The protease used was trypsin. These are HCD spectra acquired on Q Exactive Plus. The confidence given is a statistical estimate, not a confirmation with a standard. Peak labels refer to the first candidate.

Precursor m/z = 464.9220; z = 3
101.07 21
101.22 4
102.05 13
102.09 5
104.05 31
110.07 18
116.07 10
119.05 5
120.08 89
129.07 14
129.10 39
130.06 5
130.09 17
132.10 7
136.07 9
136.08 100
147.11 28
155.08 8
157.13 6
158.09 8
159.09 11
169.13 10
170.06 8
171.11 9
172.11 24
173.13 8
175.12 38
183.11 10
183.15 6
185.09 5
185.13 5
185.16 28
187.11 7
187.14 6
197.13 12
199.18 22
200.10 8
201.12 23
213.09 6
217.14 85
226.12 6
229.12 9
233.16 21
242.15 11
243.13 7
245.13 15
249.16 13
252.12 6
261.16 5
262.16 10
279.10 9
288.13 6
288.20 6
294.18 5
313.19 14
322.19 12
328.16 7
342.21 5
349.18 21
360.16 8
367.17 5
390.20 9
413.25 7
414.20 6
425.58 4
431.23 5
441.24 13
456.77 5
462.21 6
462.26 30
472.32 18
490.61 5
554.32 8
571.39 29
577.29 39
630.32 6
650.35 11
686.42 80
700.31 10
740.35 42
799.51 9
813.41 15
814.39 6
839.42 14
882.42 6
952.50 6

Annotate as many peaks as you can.
y1 175.12
y3 349.18
y4 462.26
y5 577.29
y6 740.35
y7 839.42
y8 952.50
b2 129.07
b3 200.10
b5 328.16
b6 441.24
b7 554.32
y1-NH3 158.09
a2 101.07
a6 413.25
internal GAL 242.15
internal AGAL 313.19
immonium Y 136.08

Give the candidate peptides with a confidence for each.
1. GAAGALLVYDISSR [0.99]

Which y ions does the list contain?
y1, y3, y4, y5, y6, y7 and y8.